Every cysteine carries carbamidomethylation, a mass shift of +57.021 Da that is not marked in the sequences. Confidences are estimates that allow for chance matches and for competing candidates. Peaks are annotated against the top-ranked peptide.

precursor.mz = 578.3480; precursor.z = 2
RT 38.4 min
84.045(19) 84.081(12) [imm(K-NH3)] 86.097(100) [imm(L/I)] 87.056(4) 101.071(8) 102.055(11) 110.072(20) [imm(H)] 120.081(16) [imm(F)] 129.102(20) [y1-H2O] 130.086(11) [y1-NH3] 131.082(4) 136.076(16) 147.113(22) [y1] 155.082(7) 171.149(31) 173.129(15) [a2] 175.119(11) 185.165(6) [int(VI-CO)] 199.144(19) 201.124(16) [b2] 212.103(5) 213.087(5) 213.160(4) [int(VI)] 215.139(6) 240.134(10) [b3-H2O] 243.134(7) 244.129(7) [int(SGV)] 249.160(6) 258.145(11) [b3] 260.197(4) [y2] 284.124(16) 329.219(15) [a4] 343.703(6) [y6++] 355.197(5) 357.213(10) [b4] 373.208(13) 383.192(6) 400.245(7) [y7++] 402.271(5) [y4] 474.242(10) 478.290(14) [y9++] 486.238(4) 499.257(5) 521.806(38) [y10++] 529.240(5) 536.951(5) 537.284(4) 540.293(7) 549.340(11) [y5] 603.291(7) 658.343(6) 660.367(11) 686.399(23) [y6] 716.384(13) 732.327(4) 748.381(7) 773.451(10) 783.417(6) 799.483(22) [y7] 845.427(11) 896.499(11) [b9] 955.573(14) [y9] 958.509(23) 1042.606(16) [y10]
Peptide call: ISGVIHFAALK
Reliability: 0.99
Modifications: none
Formula: C55H90N14O13
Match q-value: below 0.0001
Species: Cupriavidus necator
Neutral mass: 1154.681 Da
Stretches of unproven order: none
Probably co-isolated: VVLELETPEK, charge 2, m/z 578.83; its peaks: 199.14 [b2], 373.21 [y3], 716.38 [y6], 845.43 [y7], 958.51 [y8]

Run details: The sample was prepared from Cupriavidus necator H16. Proteolysis: trypsin. The measurements used Q Exactive HF as the mass spectrometer and HCD for fragmentation.